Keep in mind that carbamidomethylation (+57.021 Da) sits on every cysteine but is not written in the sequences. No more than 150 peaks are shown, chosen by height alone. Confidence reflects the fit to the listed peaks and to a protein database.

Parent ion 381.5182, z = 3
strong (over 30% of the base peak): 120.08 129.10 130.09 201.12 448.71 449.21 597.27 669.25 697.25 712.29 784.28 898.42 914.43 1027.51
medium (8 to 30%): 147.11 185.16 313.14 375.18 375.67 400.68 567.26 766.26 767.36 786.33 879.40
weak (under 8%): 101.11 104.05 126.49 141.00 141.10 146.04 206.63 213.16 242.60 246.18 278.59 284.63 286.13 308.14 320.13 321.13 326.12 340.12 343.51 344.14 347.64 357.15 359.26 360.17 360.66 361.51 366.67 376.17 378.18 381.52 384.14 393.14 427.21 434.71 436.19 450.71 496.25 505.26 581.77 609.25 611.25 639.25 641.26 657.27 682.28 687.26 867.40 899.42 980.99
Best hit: DLFPSADLVK with a calcium ion in place of two protons (+37.947 Da) (unlocalised) (fairly confident, 90%)
Source protein: Ornithine carbamoyltransferase (HMPREF9195_01151, A0AA87TEX5) | Protein positions: 190-199
Ions assigned: 101.11 = immonium K, 120.08 = immonium F, 129.10 = y1-H2O, 130.09 = y1-NH3, 147.11 = y1, 185.16 = LV-CO internal, 201.12 = a2, 213.16 = LV internal, 246.18 = y2, 359.26 = y3, 375.18 = y7-H2O^2, 375.67 = y7-NH3^2, 376.17 = y7-NH3^2+i, 381.52 = parent^3, 448.71 = y8-H2O^2, 449.21 = y8-NH3^2, 505.26 = y9-H2O^2, 767.36 = y7, 784.28 = b7, 914.43 = y8, 1027.51 = y9

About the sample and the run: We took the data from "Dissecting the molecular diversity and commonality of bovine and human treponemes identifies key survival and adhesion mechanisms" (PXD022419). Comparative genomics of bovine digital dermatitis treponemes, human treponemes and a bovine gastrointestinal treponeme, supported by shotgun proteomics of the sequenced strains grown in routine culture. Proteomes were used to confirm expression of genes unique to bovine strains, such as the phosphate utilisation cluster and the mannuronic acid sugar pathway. Enzyme: trypsin. Which instrument? Q Exactive.